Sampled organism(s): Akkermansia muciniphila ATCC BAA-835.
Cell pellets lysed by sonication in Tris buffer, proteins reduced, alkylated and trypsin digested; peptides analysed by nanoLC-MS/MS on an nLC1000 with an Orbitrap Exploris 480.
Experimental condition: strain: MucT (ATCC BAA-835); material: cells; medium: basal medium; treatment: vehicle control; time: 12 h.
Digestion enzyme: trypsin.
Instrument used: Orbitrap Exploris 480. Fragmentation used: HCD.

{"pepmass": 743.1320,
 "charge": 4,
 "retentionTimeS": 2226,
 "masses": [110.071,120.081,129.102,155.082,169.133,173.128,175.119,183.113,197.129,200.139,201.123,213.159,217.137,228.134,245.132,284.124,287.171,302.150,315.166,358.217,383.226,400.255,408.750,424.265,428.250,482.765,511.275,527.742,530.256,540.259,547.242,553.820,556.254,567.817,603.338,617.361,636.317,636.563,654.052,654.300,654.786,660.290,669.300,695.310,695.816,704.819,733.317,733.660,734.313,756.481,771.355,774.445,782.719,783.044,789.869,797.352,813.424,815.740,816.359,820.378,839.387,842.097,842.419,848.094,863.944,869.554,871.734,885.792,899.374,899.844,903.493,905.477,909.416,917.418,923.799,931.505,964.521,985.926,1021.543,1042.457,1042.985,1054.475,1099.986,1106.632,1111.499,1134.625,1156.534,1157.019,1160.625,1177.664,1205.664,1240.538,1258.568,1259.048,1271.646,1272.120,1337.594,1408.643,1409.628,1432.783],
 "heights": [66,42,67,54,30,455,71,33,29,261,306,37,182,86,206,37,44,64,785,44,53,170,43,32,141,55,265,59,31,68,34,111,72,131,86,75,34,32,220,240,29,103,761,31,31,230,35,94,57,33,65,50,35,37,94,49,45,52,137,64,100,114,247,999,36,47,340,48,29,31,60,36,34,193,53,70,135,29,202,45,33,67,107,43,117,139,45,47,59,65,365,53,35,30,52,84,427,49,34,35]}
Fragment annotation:
- imm H, 110.071
- imm F, 120.081
- internal-PV-CO, 169.133
- a2, 173.128
- y1, 175.119
- b2-H2O, 183.113
- internal-PV, 197.129
- internal-LN-CO, 200.139
- b2, 201.123
- internal-LN, 228.134
- internal-PEG, 284.124
- a3, 287.171
- b3, 315.166
- a4, 400.255
- internal-PVAR, 424.265
- b4, 428.250
- y8(2+), 527.742
- y4, 540.259
- y9-H2O(2+), 547.242
- y9(2+), 556.254
- y11-H2O(2+), 660.290
- y5, 669.300
- y12-H2O(2+), 695.816
- y12(2+), 704.819
- y21(3+), 782.719
- y14(2+), 789.869
- y22(3+), 815.740
- y23(3+), 848.094
- y24(3+), 885.792
- y7, 917.418
- y25(3+), 923.799
- y8, 1054.475
- y9, 1111.499
- y10, 1240.538
- y11, 1337.594
- y12, 1408.643
Sequences that fit:
* SLNIPVARPINTDGLAPEGHTFESMFR - firm
Modifications: none | Formula: C131H205N37O40S | Monoisotopic mass: 2968.4865 Da | Error: +4.2 ppm | Intensity explained: 53% | Bonds covered: 15 of 26